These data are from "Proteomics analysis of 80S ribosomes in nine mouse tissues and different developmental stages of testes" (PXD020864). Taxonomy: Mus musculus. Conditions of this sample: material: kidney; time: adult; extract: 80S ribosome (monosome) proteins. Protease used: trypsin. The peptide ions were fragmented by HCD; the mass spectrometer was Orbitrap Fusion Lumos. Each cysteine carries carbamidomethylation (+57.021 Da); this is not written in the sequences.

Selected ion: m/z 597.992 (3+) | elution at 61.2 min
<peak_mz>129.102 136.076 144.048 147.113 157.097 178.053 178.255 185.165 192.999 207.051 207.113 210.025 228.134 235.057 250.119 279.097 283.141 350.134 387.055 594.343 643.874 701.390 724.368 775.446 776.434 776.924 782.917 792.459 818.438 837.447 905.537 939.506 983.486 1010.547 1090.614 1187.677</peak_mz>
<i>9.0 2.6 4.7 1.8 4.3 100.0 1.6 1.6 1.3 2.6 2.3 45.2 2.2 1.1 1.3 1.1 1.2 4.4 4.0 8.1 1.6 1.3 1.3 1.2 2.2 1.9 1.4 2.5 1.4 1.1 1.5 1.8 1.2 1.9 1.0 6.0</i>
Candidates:
  GVAYDVPNAIFLEQKK	confident
Mods: none
Theoretical neutral mass: 1790.9567 Da
Matched intensity: 22%
Source protein: Lanosterol 14-alpha demethylase (Cyp51a1, Q8K0C4)
Protein's organism: Mus musculus
Precursor neutral mass: 1790.954 Da
Assignments: a2 129.102; Imm-Y 136.076; y1 147.113; b2 157.097; b3 228.134; int. PNA 283.141; int. AYD 350.134; y10++ 594.343; y11++ 643.874; y12++ 701.390; y13++ 782.917; y6 792.459; y14++ 818.438; y7 905.537; b10-NH3 983.486; y9 1090.614; y10 1187.677